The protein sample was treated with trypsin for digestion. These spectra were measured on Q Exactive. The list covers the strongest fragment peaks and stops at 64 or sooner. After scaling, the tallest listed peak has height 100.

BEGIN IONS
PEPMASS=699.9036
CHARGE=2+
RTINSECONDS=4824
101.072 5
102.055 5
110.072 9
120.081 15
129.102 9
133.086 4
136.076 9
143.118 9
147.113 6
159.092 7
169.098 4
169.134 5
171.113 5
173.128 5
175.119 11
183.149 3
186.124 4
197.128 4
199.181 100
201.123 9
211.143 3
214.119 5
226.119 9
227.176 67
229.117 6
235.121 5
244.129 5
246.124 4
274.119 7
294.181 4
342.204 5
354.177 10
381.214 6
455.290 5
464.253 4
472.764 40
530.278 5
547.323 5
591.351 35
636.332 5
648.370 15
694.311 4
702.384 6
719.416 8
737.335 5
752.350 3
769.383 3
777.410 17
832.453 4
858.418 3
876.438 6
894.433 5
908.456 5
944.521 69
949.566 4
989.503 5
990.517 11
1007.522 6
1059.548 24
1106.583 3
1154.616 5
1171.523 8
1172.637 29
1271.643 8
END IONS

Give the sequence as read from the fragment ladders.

Precursor (2+) at m/z 699.9036: neutral mass 1397.793 Da.

y ladder, starting at 19.018 for water plus a proton, read from the C-terminus:
y1 147.113: +128.095 = K
y2 294.181: +147.068 = F
y3 381.214: +87.033 = S
y5 591.351: +210.137 = a mass that would fit L/I + P
y6 719.416: +128.065 = Q
y8 944.521: +225.105 = a mass that would fit P + Q
y9 1059.548: +115.027 = D
y10 1172.637: +113.089 = L/I
Last y -> MH+ (whole peptide): 226.16 = possibly L/I + L/I

From the N-terminus, the b series, with one proton (1.007) as its origin:
b2 227.176: +226.169 = possibly L/I + L/I
b4 455.290: +228.114 = a mass that would fit D + L/I, or E + V

So far the sequence reads [226.169]LD[225.105]Q[210.137]SFK, with masses in place of the unread parts. Any L could be I.

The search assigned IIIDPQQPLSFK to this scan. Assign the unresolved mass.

- II: calculated 226.168, observed 226.169
- PQ: calculated 225.111, observed 225.105
- PL: calculated 210.137, observed 210.137
Its calculated mass is 1397.792 Da, and the precursor gives 1397.793.

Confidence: 99%
Fragment matches:
147.11 y1
294.18 y2
381.21 y3
591.35 y5
719.42 y6
944.52 y8
472.76 y8 2+
1059.55 y9
530.28 y9 2+
1172.64 y10
227.18 b2
455.29 b4
129.10 y1-H2O
702.38 y6-NH3
464.25 y8-NH3 2+
1154.62 y10-H2O
199.18 a2
173.13 int(LS-CO)
183.15 int(PL-CO)
201.12 int(LS)
211.14 int(PL)
226.12 int(PQ)
229.12 int(ID)
342.20 int(IID)
354.18 int(PQQ)
101.07 imm(Q)
120.08 imm(F)